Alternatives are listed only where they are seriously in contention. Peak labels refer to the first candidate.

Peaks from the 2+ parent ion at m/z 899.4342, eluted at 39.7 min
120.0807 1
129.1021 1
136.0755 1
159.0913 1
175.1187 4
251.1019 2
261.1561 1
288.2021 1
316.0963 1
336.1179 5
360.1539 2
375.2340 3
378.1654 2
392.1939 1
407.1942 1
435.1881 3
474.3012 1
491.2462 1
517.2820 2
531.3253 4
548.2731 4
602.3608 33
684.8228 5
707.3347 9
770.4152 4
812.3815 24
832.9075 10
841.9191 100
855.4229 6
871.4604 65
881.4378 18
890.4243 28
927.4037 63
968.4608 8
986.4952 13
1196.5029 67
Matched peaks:
y1+	175.1187
y2+	288.2021
y3+	375.2340
y4+	474.3012
y5+	531.3253
y6+	602.3608
y9+	871.4604
y10+	986.4952
y16++	841.9191
b3+	336.1179
b4+	435.1881
b5+	548.2731
b7+	812.3815
b8+	927.4037
b11+	1196.5029
y16-H2O++	832.9075
a2+	251.1019
a4+	407.1942
parent-H2O++	890.4243
Imm-Y	136.0755
Candidates:
  DYGVLIEDGPDAGVSLR with a sodium ion in place of a proton (+21.982 Da) (unlocalised)	90%
Source protein: Peroxiredoxin (PPAR00522_LOCUS22015, A0A7S0YR55)
Precursor neutral mass: 1796.854 Da

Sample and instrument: The biological source of the sample is Polytomella sp. SAG 198.80. Conditions of this sample: strain: SAG 198.80; material: cells; medium: HBP medium with butyrate (1 gC/L); time: exponential growth phase. The digesting enzyme was trypsin. Acquired on Q Exactive HF.